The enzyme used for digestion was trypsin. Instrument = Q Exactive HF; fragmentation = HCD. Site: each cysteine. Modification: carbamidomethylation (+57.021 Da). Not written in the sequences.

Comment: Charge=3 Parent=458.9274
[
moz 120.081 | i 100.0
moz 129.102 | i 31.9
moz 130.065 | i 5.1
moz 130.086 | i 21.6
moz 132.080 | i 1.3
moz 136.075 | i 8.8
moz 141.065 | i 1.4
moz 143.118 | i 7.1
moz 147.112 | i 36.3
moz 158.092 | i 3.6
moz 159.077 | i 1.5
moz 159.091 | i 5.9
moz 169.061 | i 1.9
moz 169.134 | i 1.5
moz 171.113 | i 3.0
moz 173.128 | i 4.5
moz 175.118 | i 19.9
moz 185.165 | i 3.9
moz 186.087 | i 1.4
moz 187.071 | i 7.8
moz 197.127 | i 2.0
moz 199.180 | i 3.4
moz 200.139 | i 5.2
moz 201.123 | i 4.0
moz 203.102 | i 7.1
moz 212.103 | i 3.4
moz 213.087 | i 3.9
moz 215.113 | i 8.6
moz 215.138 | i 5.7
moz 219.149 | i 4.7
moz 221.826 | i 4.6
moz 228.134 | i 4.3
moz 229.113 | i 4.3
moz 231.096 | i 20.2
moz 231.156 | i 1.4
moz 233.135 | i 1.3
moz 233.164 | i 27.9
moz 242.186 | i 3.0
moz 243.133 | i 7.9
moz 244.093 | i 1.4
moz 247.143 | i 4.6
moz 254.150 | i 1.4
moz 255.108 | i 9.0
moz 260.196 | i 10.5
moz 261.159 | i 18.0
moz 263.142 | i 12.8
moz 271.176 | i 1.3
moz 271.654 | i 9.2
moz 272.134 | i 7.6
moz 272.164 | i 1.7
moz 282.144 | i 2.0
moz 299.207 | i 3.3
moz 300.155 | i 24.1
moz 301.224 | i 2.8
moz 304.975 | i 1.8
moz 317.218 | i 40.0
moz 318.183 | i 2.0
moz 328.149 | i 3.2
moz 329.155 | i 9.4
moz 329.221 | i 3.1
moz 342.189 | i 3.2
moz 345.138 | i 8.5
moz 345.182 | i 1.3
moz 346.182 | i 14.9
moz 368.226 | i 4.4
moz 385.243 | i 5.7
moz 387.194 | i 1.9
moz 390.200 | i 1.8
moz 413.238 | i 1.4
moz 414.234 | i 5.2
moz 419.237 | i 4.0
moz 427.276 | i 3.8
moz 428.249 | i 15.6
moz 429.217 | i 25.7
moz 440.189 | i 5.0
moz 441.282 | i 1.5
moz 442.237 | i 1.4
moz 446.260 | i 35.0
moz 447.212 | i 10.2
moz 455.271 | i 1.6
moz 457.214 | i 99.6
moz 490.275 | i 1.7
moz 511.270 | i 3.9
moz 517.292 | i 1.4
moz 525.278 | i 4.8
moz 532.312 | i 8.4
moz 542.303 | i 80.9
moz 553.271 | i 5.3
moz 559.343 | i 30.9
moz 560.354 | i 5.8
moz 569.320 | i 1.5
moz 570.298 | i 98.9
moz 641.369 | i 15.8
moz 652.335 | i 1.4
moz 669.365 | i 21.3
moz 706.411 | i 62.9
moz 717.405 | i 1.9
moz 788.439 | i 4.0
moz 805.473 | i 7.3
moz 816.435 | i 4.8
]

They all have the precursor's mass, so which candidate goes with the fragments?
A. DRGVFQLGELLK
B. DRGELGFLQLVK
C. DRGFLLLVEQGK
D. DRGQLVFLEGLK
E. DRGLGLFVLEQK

The answer is D, DRGQLVFLEGLK. Matches among the b and y ions: 6 for A, 3 for B, 3 for C, 14 for D and 5 for E.

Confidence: 0.99
Marked peaks: {"y1": 147.112, "y2": 260.196, "y3": 317.218, "y4": 446.260, "y5": 559.343, "y6": 706.411, "y7": 805.473, "b2": 272.134, "b3": 329.155, "b4": 457.214, "b4 2+": 229.113, "b5": 570.298, "b6": 669.365, "b7": 816.435, "y1-H2O": 129.102, "y1-NH3": 130.086, "y2-H2O": 242.186, "y3-H2O": 299.207, "y4-H2O": 428.249, "b2-NH3": 255.108, "b4-NH3": 440.189, "b5-NH3": 553.271, "b6-NH3": 652.335, "a4": 429.217, "a5": 542.303, "a6": 641.369, "a7": 788.439, "int GL-CO": 143.118, "int GQ-CO": 158.092, "int EG-CO": 159.077, "int EG-H2O": 169.061, "int GL": 171.113, "int GQ": 186.087, "int EG": 187.071, "int LE-CO": 215.138, "int VF-CO": 219.149, "int FL-CO": 233.164, "int LE": 243.133, "int VF": 247.143, "int FL": 261.159, "int LEG-H2O": 282.144, "int LEG": 300.155, "int RGQ": 342.189, "int FLE": 390.200, "int LEGL": 413.238, "int RGQL": 455.271, "immonium F": 120.081}